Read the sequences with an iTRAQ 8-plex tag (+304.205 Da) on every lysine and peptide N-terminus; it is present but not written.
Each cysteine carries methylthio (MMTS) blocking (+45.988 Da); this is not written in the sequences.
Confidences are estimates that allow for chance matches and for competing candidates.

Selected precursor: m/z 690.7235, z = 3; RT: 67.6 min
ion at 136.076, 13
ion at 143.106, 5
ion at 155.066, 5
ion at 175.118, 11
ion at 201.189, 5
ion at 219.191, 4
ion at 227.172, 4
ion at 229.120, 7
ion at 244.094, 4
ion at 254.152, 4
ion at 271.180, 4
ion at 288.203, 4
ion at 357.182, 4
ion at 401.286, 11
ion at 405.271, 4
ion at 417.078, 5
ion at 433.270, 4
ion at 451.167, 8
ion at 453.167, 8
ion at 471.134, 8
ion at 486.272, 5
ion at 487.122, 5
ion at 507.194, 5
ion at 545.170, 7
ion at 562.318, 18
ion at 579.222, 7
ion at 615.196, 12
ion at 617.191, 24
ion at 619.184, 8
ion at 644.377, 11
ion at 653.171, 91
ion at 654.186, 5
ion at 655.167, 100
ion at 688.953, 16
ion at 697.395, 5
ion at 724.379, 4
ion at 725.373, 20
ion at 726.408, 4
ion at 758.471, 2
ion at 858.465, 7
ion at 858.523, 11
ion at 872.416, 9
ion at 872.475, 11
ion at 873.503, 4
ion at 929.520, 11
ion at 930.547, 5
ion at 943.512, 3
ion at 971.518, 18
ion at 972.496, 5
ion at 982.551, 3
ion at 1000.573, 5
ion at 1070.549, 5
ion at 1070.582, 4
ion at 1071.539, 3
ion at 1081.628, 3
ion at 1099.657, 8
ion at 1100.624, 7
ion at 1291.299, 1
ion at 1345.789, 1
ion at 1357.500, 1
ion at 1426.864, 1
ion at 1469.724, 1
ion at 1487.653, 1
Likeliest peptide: QEYFVVAATLQDIIR
Confidence: 0.99
Runners-up: -
Modified residues: only the fixed ones
Elemental formula: C88[13C]7H152N23[15N]O27
Mass error: +1.1 ppm
Intensity explained: 25%
Bonds covered: 9 of 14
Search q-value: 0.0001
Neutral mass: 2069.149 Da
Labelled peaks: y1 175.12, y2 288.20, y3 401.29, y5 644.38, y9 1000.57, y10 1099.66, y12 1345.79, b1 433.27, b2 562.32, b3 725.37, b5 971.52, b6 1070.58, y2-NH3 271.18, y9-H2O 982.55, y10-H2O 1081.63, a1 405.27, a3 697.40, imm(Y) 136.08

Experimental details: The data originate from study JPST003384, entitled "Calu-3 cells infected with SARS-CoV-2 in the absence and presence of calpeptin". The sample comes from Homo sapiens. Conditions of this sample: strain: Calu-3; material: cells. Protease for the digest: trypsin. The instrument in this experiment was TripleTOF 5600.